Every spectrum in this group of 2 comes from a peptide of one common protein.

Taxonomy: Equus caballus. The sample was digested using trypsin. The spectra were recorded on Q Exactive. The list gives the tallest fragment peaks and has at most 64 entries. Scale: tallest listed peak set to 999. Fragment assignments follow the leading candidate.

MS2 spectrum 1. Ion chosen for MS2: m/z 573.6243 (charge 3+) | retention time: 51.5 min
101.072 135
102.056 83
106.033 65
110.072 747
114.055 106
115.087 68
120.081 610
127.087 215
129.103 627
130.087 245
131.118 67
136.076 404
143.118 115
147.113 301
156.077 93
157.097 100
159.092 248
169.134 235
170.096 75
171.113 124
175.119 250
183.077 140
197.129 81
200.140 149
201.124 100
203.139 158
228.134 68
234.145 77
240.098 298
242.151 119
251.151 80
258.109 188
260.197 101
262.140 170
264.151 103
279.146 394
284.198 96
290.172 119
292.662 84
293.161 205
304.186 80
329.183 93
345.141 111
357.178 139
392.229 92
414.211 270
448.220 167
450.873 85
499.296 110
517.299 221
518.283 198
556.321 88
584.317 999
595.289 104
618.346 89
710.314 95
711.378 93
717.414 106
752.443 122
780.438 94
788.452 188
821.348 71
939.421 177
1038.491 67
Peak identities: 147.113 y1 +K, 262.140 y2 +D, 448.220 y3 +W, 595.289 y4 +F, 710.314 y5 +D, 939.421 y7 +TQ, 1038.491 y8 +V, 414.211 b3 +REQ, 264.151 b4++ +L, 584.317 b5 +G, 292.662 b5++, 780.438 b7 +PV, 129.103 y1-H2O, 130.087 y1-NH3, 821.348 y6-NH3, 556.321 a5, 752.443 a7, 329.183 internal-VTQ, 345.141 internal-TQD, 101.072 imm. Q, 102.056 imm. E, 120.081 imm. F, 159.092 imm. W
Putative IDs:
#1 REQLGPVTQDFWDK [99%]

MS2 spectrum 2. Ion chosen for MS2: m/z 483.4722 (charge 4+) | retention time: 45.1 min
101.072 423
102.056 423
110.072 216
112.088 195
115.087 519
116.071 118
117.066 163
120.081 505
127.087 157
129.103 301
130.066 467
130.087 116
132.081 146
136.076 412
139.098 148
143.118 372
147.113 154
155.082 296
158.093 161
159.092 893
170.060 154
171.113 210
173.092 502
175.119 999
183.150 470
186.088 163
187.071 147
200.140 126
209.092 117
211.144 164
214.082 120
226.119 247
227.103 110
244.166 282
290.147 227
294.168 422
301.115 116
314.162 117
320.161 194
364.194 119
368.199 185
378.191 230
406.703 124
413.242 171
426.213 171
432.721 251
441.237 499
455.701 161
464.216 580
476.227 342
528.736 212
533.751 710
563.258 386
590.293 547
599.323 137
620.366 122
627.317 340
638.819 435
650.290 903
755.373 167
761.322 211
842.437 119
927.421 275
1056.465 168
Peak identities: 175.119 y1 +R, 290.147 y2 +D, 476.227 y3 +W, 563.258 y4 +S, 650.290 y5 +S, 294.168 b2 +RH, 441.237 b3 +F, 627.317 b4 +W, 314.162 b4++, 755.373 b5 +Q, 378.191 b5++, 406.703 b6++ +G, 927.421 b7 +D, 464.216 b7++, 1056.465 b8 +E, 528.736 b8++, 158.093 y1-NH3, 761.322 y6-NH3, 455.701 b7-NH3++, 413.242 a3, 599.323 a4, 186.088 internal-QG, 209.092 internal-EP-H2O, 226.119 internal-PQ, 227.103 internal-EP, 301.115 internal-QGD, 101.072 imm. Q, 102.056 imm. E, 110.072 imm. H, 112.088 imm. R-NH3, 120.081 imm. F, 159.092 imm. W
Putative IDs:
#1 RHFWQGDEPQSSWDR [99%]

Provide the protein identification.
Apolipoprotein A-I (APOA1, A0A9L0RR06).

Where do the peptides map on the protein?
RHFWQGDEPQSSWDR (19-33), REQLGPVTQDFWDK (84-97).

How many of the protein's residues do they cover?
Together they cover 29 out of 251 residues (12%).